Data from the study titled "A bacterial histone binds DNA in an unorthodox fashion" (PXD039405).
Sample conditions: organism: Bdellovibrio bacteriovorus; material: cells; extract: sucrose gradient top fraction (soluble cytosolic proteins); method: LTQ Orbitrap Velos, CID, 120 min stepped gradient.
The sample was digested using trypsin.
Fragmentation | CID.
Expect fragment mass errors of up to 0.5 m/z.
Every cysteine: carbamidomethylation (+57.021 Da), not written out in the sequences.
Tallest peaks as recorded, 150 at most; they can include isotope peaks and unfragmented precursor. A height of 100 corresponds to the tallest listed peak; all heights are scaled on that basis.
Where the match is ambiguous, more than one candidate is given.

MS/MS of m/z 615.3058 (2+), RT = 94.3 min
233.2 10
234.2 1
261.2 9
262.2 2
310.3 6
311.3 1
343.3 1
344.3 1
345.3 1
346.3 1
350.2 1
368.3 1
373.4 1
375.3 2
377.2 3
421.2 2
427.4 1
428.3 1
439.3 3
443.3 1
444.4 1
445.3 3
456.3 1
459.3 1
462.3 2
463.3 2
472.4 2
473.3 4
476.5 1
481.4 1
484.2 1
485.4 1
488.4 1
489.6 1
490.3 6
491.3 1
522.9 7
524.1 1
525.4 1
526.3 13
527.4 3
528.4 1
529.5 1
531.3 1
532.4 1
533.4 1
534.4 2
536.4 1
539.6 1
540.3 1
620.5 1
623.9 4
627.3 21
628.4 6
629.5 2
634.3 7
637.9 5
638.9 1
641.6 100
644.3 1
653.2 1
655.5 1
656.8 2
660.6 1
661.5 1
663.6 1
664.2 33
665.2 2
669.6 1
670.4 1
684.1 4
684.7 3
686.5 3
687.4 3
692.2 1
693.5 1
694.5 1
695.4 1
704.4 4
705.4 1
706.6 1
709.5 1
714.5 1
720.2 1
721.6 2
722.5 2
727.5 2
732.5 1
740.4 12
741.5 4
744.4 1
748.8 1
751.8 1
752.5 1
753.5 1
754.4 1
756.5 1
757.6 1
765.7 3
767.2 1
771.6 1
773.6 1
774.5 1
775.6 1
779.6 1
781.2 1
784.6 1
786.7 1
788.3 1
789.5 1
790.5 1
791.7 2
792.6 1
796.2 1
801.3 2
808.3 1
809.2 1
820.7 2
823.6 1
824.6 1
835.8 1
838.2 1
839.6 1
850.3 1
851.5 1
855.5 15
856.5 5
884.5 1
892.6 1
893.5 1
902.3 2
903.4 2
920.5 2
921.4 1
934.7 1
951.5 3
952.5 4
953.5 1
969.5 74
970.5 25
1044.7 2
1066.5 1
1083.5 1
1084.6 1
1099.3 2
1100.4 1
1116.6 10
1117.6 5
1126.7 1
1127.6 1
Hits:
1. IFNDLTSEYK, 99%
PTMs: none | Mass error: -0.4 ppm | Intensity explained: 45% | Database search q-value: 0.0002 | Precursor neutral mass: 1228.597 Da
Fragment ions: [(310.3, "y2"), (439.3, "y3"), (526.3, "y4"), (627.3, "y5"), (740.4, "y6"), (855.5, "y7"), (969.5, "y8"), (1116.6, "y9"), (261.2, "b2"), (375.3, "b3"), (490.3, "b4"), (704.4, "b6"), (951.5, "y8-H2O"), (952.5, "y8-NH3"), (473.3, "b4-NH3"), (686.5, "b6-H2O"), (233.2, "a2"), (491.3, "b4 M+1"), (527.4, "y4 M+1"), (628.4, "y5 M+1"), (705.4, "b6 M+1"), (741.5, "y6 M+1"), (856.5, "y7 M+1"), (953.5, "y8-NH3 M+1"), (970.5, "y8 M+1"), (1117.6, "y9 M+1")]